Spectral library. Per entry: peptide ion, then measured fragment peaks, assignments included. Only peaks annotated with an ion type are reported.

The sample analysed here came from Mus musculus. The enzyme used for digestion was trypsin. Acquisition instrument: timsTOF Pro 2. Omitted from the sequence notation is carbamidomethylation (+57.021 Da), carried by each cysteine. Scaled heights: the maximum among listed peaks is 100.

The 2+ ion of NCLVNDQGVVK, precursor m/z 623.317
[247.086,15] a2;
[275.076,27] b2;
[388.161,34] b3;
[402.271,19] y4;
[415.156,16] int NDQG;
[530.329,17] y5;
[759.397,71] y7;
[858.465,100] y8;
[971.551,44] y9
Assignment confidence: high